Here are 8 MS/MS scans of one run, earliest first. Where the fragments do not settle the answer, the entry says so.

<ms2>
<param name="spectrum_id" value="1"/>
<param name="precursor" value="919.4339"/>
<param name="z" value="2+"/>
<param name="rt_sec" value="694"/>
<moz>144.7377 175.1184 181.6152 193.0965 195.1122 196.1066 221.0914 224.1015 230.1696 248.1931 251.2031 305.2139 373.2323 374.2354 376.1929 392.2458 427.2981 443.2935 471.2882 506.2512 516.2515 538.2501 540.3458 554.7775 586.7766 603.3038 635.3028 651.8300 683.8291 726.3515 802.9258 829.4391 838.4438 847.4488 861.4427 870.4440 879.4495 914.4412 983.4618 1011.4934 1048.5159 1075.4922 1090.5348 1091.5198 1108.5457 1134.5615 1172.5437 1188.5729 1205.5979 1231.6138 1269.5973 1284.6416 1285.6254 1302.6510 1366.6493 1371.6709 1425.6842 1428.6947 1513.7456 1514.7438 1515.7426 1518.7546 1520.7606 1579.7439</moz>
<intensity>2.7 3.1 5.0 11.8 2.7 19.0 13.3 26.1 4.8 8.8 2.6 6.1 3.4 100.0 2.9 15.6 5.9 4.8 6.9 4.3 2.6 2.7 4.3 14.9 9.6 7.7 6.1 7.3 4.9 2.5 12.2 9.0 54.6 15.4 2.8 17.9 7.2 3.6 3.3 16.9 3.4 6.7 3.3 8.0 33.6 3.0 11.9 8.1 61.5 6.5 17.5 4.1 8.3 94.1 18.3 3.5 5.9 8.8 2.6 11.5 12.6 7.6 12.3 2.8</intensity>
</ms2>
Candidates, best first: {"[TMTpro]-S[Phospho]PPPPGGGNLGM[Oxidation]NSR": "high"}
Identified fragments: 175.1184 (y1), 305.2139 (cleaved tag), 376.1929 (y3), 471.2882 (b2-H3PO4), 506.2512 (y11-CH4SO++), 516.2515 (y5-CH4SO), 538.2501 (y11++), 554.7775 (y12-CH4SO++), 586.7766 (y12++), 603.3038 (y13-CH4SO++), 635.3028 (y13++), 651.8300 (y14-CH4SO++), 683.8291 (y14++), 870.4440 (p-H3PO4++), 914.4412 (y10-CH4SO), 1011.4934 (y11-CH4SO), 1075.4922 (y11), 1108.5457 (y12-CH4SO), 1172.5437 (y12), 1205.5979 (y13-CH4SO), 1269.5973 (y13), 1302.6510 (y14-CH4SO), 1366.6493 (y14)

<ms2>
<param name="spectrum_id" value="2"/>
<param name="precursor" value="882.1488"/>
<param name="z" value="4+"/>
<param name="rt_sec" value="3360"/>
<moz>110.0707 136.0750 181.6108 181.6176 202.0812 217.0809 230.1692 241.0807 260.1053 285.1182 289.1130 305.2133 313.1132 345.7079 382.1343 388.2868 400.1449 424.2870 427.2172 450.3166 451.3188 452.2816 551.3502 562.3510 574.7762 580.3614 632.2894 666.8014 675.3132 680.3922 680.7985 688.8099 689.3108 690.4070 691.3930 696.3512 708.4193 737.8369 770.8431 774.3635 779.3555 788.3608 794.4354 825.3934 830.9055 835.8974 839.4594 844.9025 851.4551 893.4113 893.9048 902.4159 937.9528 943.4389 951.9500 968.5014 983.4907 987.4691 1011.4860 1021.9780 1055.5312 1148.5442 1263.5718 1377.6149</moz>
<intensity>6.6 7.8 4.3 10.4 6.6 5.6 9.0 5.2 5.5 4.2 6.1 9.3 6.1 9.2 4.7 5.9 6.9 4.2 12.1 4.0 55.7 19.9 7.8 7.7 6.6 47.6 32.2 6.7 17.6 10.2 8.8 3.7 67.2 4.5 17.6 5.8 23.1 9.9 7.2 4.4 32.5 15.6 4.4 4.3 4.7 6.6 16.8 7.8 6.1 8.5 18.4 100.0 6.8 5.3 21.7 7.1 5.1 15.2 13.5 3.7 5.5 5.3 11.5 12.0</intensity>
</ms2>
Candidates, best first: {"[TMTpro]-FVENGC[Carbamidomethyl]HDNPTLDVASDS[Phospho]QSEMQEK[TMTpro]": "low", "[TMTpro]-FVENGC[Carbamidomethyl]HDNPTLDVAS[Phospho]DSQSEMQEK[TMTpro]": "very low"}
Identified fragments, taking the likeliest candidate: 110.0707 (imm(H)), 217.0809 (internal-SE), 260.1053 (internal-MQ), 305.2133 (cleaved tag), 345.7079 (y3-H2O++), 424.2870 (a1), 427.2172 (internal-PTLD), 451.3188 (y1), 452.2816 (b1), 551.3502 (b2), 562.3510 (y2-H2O), 574.7762 (b7++), 580.3614 (y2), 632.2894 (b8++), 680.3922 (b3), 680.7985 (b9-NH3++), 689.3108 (b9++), 690.4070 (y3-H2O), 691.3930 (y3-NH3), 708.4193 (y3), 737.8369 (b10++), 779.3555 (b11-H2O++), 788.3608 (b11++), 794.4354 (b4), 835.8974 (b12-H2O++), 839.4594 (y4), 844.9025 (b12++), 851.4551 (b5), 893.4113 (b13-H2O++), 893.9048 (b13-NH3++), 902.4159 (b13++), 943.4389 (b14-NH3++), 951.9500 (b14++), 968.5014 (y5), 983.4907 (a6), 987.4691 (b15++), 1011.4860 (b6), 1021.9780 (b16-H2O++), 1055.5312 (y6), 1148.5442 (b7), 1263.5718 (b8), 1377.6149 (b9)

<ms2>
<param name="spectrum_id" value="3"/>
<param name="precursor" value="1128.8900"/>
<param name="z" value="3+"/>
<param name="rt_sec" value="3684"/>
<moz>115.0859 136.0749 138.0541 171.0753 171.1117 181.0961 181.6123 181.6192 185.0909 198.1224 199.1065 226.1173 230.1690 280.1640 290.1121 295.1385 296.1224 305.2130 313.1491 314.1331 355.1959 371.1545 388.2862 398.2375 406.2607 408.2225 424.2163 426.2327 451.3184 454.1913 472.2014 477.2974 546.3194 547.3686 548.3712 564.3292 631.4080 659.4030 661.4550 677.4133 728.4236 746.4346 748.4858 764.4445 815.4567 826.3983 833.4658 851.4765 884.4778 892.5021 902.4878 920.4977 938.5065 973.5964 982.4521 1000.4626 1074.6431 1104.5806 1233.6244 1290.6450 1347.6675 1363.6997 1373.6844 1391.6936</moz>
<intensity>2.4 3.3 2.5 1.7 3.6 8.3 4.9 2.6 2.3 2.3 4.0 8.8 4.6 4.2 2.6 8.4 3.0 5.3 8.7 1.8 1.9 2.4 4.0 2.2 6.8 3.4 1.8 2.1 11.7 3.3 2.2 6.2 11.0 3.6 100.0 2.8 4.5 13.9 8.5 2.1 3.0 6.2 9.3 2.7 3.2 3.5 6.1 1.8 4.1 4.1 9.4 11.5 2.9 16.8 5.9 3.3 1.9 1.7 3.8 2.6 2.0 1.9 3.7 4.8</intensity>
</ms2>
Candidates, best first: {"[TMTpro]-TASISSS[Phospho]PSEGTPTVGSYGC[Carbamidomethyl]TPQSLPK[TMTpro]": "moderate", "[TMTpro]-TASISSSPS[Phospho]EGTPTVGSYGC[Carbamidomethyl]TPQSLPK[TMTpro]": "very low", "[TMTpro]-TASISSSPSEGT[Phospho]PTVGSYGC[Carbamidomethyl]TPQSLPK[TMTpro]": "very low"}
Identified fragments, taking the likeliest candidate: 136.0749 (imm(Y)), 171.1117 (internal-TP-CO), 181.0961 (internal-TP-H2O), 185.0909 (internal-PS), 198.1224 (internal-PQ-CO), 199.1065 (internal-TP), 226.1173 (internal-PQ), 295.1385 (internal-PQS-H2O), 296.1224 (internal-PSE-H2O), 305.2130 (cleaved tag), 313.1491 (internal-PQS), 314.1331 (internal-PSE), 355.1959 (internal-PTVG), 371.1545 (internal-PSEG), 406.2607 (b1), 426.2327 (internal-PQSL), 451.3184 (y1), 472.2014 (internal-PSEGT), 477.2974 (b2), 546.3194 (b3-H2O), 548.3712 (y2), 564.3292 (b3), 659.4030 (b4-H2O), 661.4550 (y3), 677.4133 (b4), 746.4346 (b5-H2O), 748.4858 (y4), 764.4445 (b5), 833.4658 (b6-H2O), 851.4765 (b6), 920.4977 (b7-H3PO4), 973.5964 (y6), 1000.4626 (b7-H2O), 1074.6431 (y7), 1104.5806 (b9-H3PO4), 1233.6244 (b10-H3PO4), 1290.6450 (b11-H3PO4), 1391.6936 (b12-H3PO4)

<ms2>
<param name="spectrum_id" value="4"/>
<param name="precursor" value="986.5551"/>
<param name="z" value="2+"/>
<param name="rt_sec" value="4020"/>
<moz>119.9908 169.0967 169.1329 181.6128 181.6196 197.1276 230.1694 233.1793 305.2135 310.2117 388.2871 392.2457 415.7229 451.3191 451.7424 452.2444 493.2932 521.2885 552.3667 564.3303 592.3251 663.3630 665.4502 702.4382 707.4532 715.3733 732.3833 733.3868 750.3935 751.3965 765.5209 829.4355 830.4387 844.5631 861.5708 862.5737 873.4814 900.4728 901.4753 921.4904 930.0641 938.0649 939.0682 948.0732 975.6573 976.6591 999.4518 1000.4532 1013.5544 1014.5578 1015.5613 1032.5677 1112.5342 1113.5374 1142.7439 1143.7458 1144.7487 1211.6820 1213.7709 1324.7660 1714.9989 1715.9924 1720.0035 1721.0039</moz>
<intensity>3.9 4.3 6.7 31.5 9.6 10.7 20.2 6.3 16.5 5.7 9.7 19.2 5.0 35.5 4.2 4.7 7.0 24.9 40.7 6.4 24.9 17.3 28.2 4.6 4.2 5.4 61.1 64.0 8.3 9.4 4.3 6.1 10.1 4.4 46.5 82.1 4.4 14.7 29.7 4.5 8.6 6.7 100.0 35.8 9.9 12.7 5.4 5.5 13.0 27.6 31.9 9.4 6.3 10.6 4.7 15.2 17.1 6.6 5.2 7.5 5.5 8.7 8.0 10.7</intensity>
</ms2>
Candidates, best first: {"[TMTpro]-SEAAS[Phospho]PALPVITK[TMTpro]": "very high"}
Identified fragments: 305.2135 (cleaved tag), 310.2117 (internal-LPV), 392.2457 (b1), 451.3191 (y1), 493.2932 (a2), 521.2885 (b2), 552.3667 (y2), 564.3303 (a3), 592.3251 (b3), 663.3630 (b4), 665.4502 (y3), 732.3833 (b5-H3PO4), 829.4355 (b6-H3PO4), 861.5708 (y5), 900.4728 (b7-H3PO4), 1013.5544 (b8-H3PO4), 1142.7439 (y8)

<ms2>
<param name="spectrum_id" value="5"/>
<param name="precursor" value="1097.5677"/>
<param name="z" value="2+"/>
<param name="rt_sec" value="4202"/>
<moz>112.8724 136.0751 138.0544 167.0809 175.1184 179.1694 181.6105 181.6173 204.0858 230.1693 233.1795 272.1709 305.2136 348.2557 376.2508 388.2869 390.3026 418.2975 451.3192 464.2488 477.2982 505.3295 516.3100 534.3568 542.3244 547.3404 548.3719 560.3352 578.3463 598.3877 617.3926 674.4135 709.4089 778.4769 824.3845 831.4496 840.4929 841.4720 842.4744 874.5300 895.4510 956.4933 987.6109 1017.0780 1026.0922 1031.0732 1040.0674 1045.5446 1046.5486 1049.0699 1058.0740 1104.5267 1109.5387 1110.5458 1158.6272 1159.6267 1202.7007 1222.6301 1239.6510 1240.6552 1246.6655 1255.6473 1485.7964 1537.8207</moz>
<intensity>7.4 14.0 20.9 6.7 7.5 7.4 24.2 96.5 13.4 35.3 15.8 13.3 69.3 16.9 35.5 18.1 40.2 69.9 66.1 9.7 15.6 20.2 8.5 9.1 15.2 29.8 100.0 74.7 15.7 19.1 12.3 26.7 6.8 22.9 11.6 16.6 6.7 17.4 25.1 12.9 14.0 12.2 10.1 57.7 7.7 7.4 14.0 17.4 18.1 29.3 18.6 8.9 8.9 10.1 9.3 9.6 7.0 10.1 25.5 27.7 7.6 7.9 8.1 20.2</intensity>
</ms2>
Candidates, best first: {"[TMTpro]-ATT[Phospho]PSLPSVDNEFK[TMTpro]": "low", "[TMTpro]-ATTPS[Phospho]LPSVDNEFK[TMTpro]": "low"}
Identified fragments, taking the likeliest candidate: 305.2136 (cleaved tag), 348.2557 (a1), 376.2508 (b1), 451.3192 (y1), 477.2982 (b2), 560.3352 (b3-H3PO4), 598.3877 (y2), 824.3845 (b5-H2O), 841.4720 (y4), 956.4933 (y5), 1222.6301 (y8-NH3), 1239.6510 (y8), 1240.6552 (y8 isotope)

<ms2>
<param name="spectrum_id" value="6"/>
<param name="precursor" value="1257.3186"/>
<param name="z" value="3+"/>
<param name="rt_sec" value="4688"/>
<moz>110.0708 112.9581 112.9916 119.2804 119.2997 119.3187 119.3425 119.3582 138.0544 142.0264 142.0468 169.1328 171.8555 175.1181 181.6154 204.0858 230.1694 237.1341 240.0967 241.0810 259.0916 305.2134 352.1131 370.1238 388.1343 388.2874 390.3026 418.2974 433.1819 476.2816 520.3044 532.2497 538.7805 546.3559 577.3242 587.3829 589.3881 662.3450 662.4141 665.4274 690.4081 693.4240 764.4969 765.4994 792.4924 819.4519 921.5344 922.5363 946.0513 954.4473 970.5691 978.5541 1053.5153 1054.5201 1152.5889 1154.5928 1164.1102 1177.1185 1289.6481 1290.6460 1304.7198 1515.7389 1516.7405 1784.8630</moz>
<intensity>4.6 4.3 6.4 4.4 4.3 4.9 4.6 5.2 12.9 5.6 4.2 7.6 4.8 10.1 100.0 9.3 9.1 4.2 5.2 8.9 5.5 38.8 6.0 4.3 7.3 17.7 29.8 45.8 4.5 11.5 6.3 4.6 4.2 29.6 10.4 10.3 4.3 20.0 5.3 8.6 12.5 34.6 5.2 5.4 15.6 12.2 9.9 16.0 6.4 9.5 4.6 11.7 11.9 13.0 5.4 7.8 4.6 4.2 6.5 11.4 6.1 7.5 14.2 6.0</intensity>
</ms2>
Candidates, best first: {"[TMTpro]-IQFVEGPVEPGK[TMTpro]PTS[Phospho]PEHVVYEGETVTR": "moderate", "[TMTpro]-IQFVEGPVEPGK[TMTpro]PT[Phospho]SPEHVVYEGETVTR": "very low"}
Identified fragments, taking the likeliest candidate: 110.0708 (imm(H)), 175.1181 (y1), 305.2134 (cleaved tag), 390.3026 (a1), 418.2974 (b1), 476.2816 (y4), 546.3559 (b2), 587.3829 (internal-PGK[TMTpro]), 662.3450 (y6), 665.4274 (a3), 693.4240 (b3), 764.4969 (a4), 792.4924 (b4), 921.5344 (b5), 954.4473 (y8), 978.5541 (b6), 1053.5153 (y9), 1054.5201 (y9 isotope), 1152.5889 (y10), 1289.6481 (y11), 1515.7389 (y13)

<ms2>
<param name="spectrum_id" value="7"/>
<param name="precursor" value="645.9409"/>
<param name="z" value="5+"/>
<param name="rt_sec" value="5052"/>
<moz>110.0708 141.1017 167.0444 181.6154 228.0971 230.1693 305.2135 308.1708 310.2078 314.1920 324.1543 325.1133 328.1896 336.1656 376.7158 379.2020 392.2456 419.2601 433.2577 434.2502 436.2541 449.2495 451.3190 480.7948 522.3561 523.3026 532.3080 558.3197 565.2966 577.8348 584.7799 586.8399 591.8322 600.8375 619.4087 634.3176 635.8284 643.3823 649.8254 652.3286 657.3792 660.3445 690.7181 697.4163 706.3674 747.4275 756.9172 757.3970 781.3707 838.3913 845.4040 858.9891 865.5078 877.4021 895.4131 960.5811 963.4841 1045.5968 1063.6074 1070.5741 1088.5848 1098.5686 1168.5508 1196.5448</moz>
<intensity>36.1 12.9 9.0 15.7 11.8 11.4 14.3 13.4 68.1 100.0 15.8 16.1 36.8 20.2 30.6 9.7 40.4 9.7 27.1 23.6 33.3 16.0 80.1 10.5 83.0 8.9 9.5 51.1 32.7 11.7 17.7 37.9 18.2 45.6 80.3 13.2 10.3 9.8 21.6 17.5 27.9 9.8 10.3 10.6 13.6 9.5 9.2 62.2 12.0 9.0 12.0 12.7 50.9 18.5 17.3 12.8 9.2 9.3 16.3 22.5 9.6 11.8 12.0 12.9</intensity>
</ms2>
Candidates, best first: {"[TMTpro]-SPS[Phospho]PPLPTHIPPEPPRT[Phospho]PPFPAK[TMTpro]": "very high"}
Identified fragments: 110.0708 (imm(H)), 305.2135 (cleaved tag), 310.2078 (y3++), 324.1543 (internal-PPE), 336.1656 (internal-PTH), 392.2456 (b1), 449.2495 (internal-LPTH), 451.3190 (y1), 480.7948 (y6++), 522.3561 (y2), 558.3197 (b3-H3PO4), 600.8375 (b9-H3PO4++), 619.4087 (y3), 649.8254 (b9++), 657.3792 (b10-H3PO4++), 697.4163 (y10-H3PO4++), 706.3674 (b10++), 858.9891 (y13-H3PO4++), 865.5078 (b6-H3PO4), 960.5811 (y6), 963.4841 (b6), 1063.6074 (b8-H3PO4)

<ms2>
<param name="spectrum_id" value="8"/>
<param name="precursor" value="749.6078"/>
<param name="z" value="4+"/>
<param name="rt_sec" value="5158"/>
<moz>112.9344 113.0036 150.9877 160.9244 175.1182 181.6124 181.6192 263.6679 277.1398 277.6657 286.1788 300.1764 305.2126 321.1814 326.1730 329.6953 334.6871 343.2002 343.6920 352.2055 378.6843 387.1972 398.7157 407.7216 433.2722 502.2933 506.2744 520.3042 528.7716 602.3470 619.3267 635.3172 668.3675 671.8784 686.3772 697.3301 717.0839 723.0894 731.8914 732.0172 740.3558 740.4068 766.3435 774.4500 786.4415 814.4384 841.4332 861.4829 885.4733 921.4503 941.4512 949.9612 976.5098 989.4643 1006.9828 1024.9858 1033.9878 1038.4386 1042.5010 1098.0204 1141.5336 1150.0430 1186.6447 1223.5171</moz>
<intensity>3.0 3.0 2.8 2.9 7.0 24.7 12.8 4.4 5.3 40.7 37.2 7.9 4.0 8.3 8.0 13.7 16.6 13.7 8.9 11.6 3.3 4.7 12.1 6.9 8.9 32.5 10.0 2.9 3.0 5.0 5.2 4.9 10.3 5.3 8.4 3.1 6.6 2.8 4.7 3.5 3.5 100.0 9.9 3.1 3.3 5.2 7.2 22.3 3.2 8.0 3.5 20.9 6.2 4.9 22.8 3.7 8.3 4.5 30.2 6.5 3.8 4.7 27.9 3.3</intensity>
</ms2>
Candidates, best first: {"[TMTpro]-QS[Phospho]PSQANGC[Carbamidomethyl]SDHRPIDILEMLSR": "high"}
Identified fragments: 175.1182 (y1), 305.2126 (cleaved tag), 433.2722 (b1), 502.2933 (b2-H3PO4), 506.2744 (y4), 635.3172 (y5), 671.8784 (y11++), 686.3772 (b4-H3PO4), 731.8914 (y12-NH3++), 740.4068 (y12++), 766.3435 (b4-H2O), 814.4384 (b5-H3PO4), 841.4332 (y14++), 861.4829 (y7), 885.4733 (b6-H3PO4), 921.4503 (y15++), 941.4512 (y16-NH3++), 949.9612 (y16++), 976.5098 (y8), 1006.9828 (y17++), 1033.9878 (y18-NH3++), 1042.5010 (y18++), 1098.0204 (y19-NH3++), 1141.5336 (y20-NH3++), 1150.0430 (y20++), 1186.6447 (y10)

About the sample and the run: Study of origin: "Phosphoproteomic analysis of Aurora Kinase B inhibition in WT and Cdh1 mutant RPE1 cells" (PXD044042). Sample: Homo sapiens. Conditions of this sample: strain: RPE1; material: cells; tmt mix: wild type and Cdh1 mutant, barasertib and untreated. Proteins were proteolysed with trypsin. Precursors were fragmented using HCD; instrument: Orbitrap Eclipse.